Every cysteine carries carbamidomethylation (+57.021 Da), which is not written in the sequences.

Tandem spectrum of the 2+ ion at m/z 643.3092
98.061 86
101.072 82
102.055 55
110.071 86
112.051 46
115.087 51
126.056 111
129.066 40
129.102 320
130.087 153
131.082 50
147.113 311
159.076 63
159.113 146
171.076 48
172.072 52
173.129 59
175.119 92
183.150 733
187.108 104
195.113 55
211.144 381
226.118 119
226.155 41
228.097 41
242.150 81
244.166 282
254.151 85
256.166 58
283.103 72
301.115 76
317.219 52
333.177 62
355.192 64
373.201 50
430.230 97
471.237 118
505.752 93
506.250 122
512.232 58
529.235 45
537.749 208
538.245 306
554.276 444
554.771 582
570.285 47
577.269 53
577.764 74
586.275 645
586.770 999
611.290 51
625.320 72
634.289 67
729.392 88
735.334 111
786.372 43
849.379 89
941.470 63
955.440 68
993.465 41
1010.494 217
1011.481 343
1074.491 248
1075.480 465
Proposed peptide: LPPQ[+0.9840]NTGM[+15.9949]GPEK
Reliability: probable, 85%
Alternative assignments: LPPQN[+0.9840]TGM[+15.9949]GPEK [outside chance, 10%]
Same sequence; the site is what is uncertain.
Modified residues: deamidation on Q4 and oxidation on M8; Precursor error: +1.4 ppm; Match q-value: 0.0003; Protein: Large ribosomal subunit protein uL10 (rplp-0, Q93572); Organism: Caenorhabditis elegans
Fragment annotation (best match): imm(E) 102.06; y1-H2O 129.10; y1-NH3 130.09; y1 147.11; a2 183.15; b2 211.14; y3-H2O 355.19; y4 430.23; y10-H2O^2+ 529.24; y10^2+ 538.25; y11-CH4SO^2+ 554.77; y5 577.27; y11-H2O^2+ 577.76; y11^2+ 586.77; y6 634.29; y7 735.33; y8 849.38; y10-CH4SO 1011.48; y10 1075.48

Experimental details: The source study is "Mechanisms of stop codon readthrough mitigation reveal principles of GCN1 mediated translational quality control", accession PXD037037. Species in the dataset: Caenorhabditis elegans and Homo sapiens. Proteolysis: trypsin. Acquired on Q Exactive HF with HCD.